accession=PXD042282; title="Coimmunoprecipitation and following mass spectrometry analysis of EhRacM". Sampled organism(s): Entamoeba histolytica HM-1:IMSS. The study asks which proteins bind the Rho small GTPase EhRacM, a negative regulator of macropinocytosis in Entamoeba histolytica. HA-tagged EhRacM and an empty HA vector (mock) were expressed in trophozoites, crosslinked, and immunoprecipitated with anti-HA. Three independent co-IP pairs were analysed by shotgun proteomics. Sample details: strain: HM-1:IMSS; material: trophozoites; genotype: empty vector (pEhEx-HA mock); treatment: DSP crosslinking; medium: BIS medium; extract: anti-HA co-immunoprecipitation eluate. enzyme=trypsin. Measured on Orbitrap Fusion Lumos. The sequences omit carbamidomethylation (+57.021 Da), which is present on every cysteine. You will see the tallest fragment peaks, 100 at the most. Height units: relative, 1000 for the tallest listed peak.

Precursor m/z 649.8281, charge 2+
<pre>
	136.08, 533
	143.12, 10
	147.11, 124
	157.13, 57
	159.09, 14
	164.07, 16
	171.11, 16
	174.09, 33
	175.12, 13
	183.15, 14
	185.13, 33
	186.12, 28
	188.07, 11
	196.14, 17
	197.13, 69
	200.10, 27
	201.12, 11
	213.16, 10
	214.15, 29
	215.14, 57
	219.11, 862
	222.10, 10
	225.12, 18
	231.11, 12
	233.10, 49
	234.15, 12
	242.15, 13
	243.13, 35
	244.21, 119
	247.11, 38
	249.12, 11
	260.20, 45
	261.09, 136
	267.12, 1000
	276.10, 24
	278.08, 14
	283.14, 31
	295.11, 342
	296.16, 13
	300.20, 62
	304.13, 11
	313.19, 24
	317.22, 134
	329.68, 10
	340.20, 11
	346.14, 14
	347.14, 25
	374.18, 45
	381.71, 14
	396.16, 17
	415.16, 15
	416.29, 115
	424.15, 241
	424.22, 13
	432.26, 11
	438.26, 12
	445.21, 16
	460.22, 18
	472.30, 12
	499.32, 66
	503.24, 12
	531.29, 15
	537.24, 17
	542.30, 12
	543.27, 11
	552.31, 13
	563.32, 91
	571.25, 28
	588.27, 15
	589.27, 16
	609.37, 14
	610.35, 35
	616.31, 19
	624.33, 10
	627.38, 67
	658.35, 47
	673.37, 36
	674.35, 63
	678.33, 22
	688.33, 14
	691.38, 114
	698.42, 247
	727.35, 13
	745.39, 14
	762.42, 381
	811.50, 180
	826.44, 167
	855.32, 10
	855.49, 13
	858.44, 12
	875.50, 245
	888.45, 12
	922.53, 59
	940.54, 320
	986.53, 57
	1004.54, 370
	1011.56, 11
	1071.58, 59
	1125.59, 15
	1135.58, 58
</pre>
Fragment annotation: 147.11 -> y1 +K, 260.20 -> y2 +L, 317.22 -> y3 +G, 416.29 -> y4 +V, 563.32 -> y5 +M[+15.9949], 691.38 -> y6 +Q, 762.42 -> y7 +A, 381.71 -> y7^2, 875.50 -> y8 +L, 438.26 -> y8^2, 1004.54 -> y9 +E, 1135.58 -> y10 +M, 295.11 -> b2 +YM, 424.15 -> b3 +E, 537.24 -> b4 +L, 499.32 -> y5-64, 627.38 -> y6-64, 674.35 -> y6-17, 698.42 -> y7-64, 745.39 -> y7-17, 811.50 -> y8-64, 940.54 -> y9-64, 986.53 -> y9-18, 1071.58 -> y10-64, 267.12 -> a2, 396.16 -> a3, 143.12 -> GL-28 internal, 157.13 -> LA-28 internal, 171.11 -> GL internal, 185.13 -> LA internal, 200.10 -> AQ internal, 215.14 -> EL-28 internal, 225.12 -> EL-18 internal, 233.10 -> ME-28 internal, 243.13 -> EL internal, 247.11 -> M[+15.9949]V internal, 261.09 -> ME internal, 276.10 -> QM[+15.9949] internal, 304.13 -> M[+15.9949]VG internal, 313.19 -> LAQ internal, 347.14 -> AQM[+15.9949] internal, 374.18 -> MEL internal, 445.21 -> MELA internal, 460.22 -> LAQM[+15.9949] internal, 136.08 -> Y immonium
Proposed sequence: YMELAQM[+15.9949]VGLK, almost certain, 99%
Modified residues: oxidation on M7; Theoretical neutral mass: 1297.6410 Da; Matched intensity: 72%; Bonds covered: 10 of 10; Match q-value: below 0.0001; Order taken from the database: none